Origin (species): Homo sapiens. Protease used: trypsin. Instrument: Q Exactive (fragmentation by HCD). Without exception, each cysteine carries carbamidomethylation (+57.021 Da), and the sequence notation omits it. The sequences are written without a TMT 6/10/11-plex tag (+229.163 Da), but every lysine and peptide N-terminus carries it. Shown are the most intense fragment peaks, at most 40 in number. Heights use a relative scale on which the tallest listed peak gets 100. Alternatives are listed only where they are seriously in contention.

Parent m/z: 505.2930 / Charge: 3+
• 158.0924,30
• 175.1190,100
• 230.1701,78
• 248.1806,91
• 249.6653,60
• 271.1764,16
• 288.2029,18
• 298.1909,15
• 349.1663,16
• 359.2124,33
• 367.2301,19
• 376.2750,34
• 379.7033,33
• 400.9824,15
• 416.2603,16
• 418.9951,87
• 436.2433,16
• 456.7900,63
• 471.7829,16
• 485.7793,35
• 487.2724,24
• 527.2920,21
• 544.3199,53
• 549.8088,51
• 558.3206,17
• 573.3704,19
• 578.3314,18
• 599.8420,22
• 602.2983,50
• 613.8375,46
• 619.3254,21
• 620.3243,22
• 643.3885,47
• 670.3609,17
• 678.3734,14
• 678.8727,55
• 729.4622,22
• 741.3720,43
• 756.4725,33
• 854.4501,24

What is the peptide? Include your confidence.
EQDRLVQQLR
Confidence: 0.99
Could also be: none

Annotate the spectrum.
158.09 → y1-NH3+
175.12 → y1+
230.17 → tag ion
271.18 → y2-NH3+
288.20 → y2+
359.21 → b1+
379.70 → b4++
416.26 → y3+
436.24 → b5++
456.79 → y7++
485.78 → b6++
487.27 → b2+
527.29 → y4-NH3+
544.32 → y4+
549.81 → b7++
578.33 → y9++
602.30 → b3+
613.84 → b8++
643.39 → y5+
741.37 → b4-NH3+
756.47 → y6+
854.45 → b5-NH3+

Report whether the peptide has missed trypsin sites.
The sequence shows 1: after R4.

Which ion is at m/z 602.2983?
For m/z 602.2983, the assignment is b3+: the first 3 residues (EQD), charge 1+.

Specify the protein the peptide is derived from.
Pleckstrin homology domain-containing family A member 6 (PLEKHA6, Q9Y2H5), residues 546 to 555.

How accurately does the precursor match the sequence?
The calculated m/z equals 505.2931; accordingly, the error equals -0.2 ppm.